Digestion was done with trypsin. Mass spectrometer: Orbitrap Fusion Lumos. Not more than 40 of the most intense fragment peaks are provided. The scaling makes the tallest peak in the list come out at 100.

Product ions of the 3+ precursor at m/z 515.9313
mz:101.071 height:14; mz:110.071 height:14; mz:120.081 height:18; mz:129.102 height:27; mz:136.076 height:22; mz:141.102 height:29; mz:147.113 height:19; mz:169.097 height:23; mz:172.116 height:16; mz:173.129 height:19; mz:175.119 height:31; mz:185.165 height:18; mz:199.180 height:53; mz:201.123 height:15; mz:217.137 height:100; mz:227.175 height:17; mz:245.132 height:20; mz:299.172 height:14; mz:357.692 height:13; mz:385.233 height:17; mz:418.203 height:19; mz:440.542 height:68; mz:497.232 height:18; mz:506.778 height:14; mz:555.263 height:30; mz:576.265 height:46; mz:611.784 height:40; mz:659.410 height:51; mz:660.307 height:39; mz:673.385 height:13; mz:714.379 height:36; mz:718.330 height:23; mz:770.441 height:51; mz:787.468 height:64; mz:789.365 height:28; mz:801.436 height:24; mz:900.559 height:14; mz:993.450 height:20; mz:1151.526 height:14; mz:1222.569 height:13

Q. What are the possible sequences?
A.
1. LIPAGTGFAYHQDR [secure, 99%]

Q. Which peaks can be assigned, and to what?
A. Imm-Q at 101.071 | Imm-H at 110.071 | Imm-F at 120.081 | Imm-Y at 136.076 | y1+ at 175.119 | a2+ at 199.180 | b2+ at 227.175 | y3+ at 418.203 | y12+++ at 440.542 | y8++ at 497.232 | y4+ at 555.263 | y10++ at 576.265 | y11++ at 611.784 | y12++ at 660.307 | y5+ at 718.330 | y6+ at 789.365 | y8+ at 993.450 | y10+ at 1151.526 | y11+ at 1222.569